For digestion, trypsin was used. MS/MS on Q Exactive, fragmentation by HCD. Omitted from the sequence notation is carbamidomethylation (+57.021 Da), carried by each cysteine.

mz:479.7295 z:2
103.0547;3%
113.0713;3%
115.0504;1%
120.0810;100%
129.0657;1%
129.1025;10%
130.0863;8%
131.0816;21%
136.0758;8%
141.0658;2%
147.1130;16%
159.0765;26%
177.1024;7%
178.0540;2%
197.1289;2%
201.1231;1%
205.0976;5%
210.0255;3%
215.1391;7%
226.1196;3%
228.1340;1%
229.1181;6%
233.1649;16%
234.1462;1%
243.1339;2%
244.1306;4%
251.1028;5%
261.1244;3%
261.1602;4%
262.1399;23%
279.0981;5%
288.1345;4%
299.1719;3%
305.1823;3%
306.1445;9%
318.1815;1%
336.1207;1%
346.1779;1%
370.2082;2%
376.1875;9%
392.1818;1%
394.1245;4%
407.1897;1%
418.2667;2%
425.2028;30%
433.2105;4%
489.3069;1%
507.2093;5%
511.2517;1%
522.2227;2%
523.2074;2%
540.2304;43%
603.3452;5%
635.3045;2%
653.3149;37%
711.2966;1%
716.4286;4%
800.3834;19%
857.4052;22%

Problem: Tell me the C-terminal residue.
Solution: It is lysine (K).

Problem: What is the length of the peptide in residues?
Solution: 8 residues in total.

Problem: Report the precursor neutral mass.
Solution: The calculation (m/z − 1.00728) × 2 returns 957.444 Da.

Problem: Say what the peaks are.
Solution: 147.1130 y1, 262.1399 y2, 425.2028 y3, 540.2304 y4, 653.3149 y5, 800.3834 y6, 857.4052 y7, 159.0765 b2, 306.1445 b3, 129.1025 y1-18, 130.0863 y1-17, 244.1306 y2-18, 407.1897 y3-18, 522.2227 y4-18, 523.2074 y4-17, 635.3045 y5-18, 392.1818 y6-17^2, 141.0658 b2-18, 288.1345 b3-18, 131.0816 a2, 177.1024 internal-GF-28, 201.1231 internal-ID-28, 205.0976 internal-GF, 229.1181 internal-ID, 233.1649 internal-FI-28, 251.1028 internal-DY-28, 261.1602 internal-FI, 279.0981 internal-DY, 318.1815 internal-GFI, 376.1875 internal-FID, 394.1245 internal-DYD, 433.2105 internal-GFID, 507.2093 internal-IDYD, 120.0810 imm F, 136.0758 imm Y

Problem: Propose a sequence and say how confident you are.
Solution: TGFIDYDK, 0.99

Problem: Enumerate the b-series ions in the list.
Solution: b2 and b3.

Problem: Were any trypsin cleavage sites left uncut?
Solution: There are none.

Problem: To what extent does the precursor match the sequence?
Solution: Using the theoretical m/z of 479.7295, one obtains an error of +0.1 ppm.

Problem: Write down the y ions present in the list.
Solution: y1, y2, y3, y4, y5, y6 and y7.